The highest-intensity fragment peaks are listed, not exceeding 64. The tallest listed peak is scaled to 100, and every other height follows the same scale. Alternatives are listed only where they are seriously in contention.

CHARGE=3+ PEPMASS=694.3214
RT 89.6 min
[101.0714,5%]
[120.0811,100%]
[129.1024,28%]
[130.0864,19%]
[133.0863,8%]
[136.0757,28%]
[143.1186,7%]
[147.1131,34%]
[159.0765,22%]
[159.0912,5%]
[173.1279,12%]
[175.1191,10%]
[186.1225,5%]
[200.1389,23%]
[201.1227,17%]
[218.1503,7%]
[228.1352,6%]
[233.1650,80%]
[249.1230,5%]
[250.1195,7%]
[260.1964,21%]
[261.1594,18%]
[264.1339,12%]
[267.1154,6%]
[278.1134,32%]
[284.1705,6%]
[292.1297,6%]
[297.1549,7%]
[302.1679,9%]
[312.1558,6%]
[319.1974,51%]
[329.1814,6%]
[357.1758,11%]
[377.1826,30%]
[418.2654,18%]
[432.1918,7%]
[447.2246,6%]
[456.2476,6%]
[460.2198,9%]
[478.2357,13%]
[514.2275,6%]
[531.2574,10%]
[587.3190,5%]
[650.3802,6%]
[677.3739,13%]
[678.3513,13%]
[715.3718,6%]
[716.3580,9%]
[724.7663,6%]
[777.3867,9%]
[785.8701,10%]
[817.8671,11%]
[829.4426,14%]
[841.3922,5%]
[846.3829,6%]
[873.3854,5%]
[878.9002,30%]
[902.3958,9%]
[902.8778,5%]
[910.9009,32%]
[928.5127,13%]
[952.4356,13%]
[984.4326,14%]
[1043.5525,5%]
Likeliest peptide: LFE[+57.0215]C[+57.0215]DRDQM[+15.9949]YYNLLK [very low]
Neutral mass: 2079.942 Da
Peak assignments:
[101.0714,5%] immonium Q
[120.0811,100%] immonium F
[129.1024,28%] y1-H2O
[130.0864,19%] y1-NH3
[133.0863,8%] none
[136.0757,28%] immonium Y
[143.1186,7%] none
[147.1131,34%] y1
[159.0765,22%] none
[159.0912,5%] none
[173.1279,12%] none
[175.1191,10%] none
[186.1225,5%] none
[200.1389,23%] none
[201.1227,17%] none
[218.1503,7%] none
[228.1352,6%] none
[233.1650,80%] a2
[249.1230,5%] none
[250.1195,7%] none
[260.1964,21%] y2
[261.1594,18%] b2
[264.1339,12%] none
[267.1154,6%] none
[278.1134,32%] none
[284.1705,6%] none
[292.1297,6%] none
[297.1549,7%] none
[302.1679,9%] none
[312.1558,6%] none
[319.1974,51%] none
[329.1814,6%] none
[357.1758,11%] none
[377.1826,30%] none
[418.2654,18%] none
[432.1918,7%] none
[447.2246,6%] b3
[456.2476,6%] none
[460.2198,9%] none
[478.2357,13%] none
[514.2275,6%] none
[531.2574,10%] none
[587.3190,5%] none
[650.3802,6%] y5
[677.3739,13%] none
[678.3513,13%] none
[715.3718,6%] none
[716.3580,9%] none
[724.7663,6%] none
[777.3867,9%] none
[785.8701,10%] y12-CH4SO^2
[817.8671,11%] y12^2
[829.4426,14%] none
[841.3922,5%] none
[846.3829,6%] none
[873.3854,5%] none
[878.9002,30%] y13-CH4SO^2
[902.3958,9%] none
[902.8778,5%] none
[910.9009,32%] y13^2
[928.5127,13%] none
[952.4356,13%] y14-CH4SO^2
[984.4326,14%] y14^2
[1043.5525,5%] none

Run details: Biological source: Homo sapiens. Conditions of this sample: material: CD4+ T helper cells (TH0 culture); treatment: UV crosslinking; extract: oligo-dT RNA interactome capture eluate, RNase treated. Cleavage enzyme: trypsin. The instrument in this experiment was Q Exactive HF; ions were fragmented by HCD.